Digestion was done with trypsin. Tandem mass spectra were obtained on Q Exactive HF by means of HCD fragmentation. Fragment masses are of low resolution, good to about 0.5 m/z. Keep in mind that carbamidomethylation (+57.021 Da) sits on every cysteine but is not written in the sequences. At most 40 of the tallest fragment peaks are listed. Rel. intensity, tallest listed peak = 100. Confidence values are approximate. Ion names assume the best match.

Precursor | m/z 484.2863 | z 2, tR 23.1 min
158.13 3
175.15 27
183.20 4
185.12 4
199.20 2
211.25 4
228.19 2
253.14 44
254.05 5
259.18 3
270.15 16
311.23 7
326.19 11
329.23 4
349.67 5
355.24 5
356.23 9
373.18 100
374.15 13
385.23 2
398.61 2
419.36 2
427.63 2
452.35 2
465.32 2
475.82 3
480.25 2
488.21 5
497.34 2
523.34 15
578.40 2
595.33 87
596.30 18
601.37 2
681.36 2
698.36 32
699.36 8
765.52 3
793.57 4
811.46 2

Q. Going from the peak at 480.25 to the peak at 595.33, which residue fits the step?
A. The residue matching the gap of 115.08 is aspartate (D), residue mass 115.03.

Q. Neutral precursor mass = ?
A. 966.558 Da, the result of (m/z minus 1.00728) times 2.

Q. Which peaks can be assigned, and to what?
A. y1+ 175.15 | y3+ 373.18 | y4+ 488.21 | y5+ 601.37 | y6+ 698.36 | y6++ 349.67 | b2+ 270.15 | b4+ 480.25 | b5+ 595.33 | b7+ 793.57 | y1-NH3+ 158.13 | y2-NH3+ 259.18 | y3-H2O+ 355.24 | y3-NH3+ 356.23 | y6-NH3+ 681.36 | b2-NH3+ 253.14 | b5-NH3+ 578.40 | a4+ 452.35 | a7+ 765.52 | y3+ 13C 374.15 | b5+ 13C 596.30 | y6+ 13C 699.36

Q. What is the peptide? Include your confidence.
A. LRPLDPTR (near certain)

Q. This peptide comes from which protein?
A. Eukaryotic translation initiation factor 4 gamma 1 (EIF4G1, Q04637), residues 649 to 656.

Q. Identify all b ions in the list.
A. b2, b4, b5 and b7.

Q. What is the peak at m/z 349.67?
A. Ion y6++ is the peak at m/z 349.67: the last 6 residues (PLDPTR), charge 2+.

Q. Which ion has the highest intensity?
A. The signal at m/z 373.18 corresponds to y3+, namely the last 3 residues (PTR), charge 1+.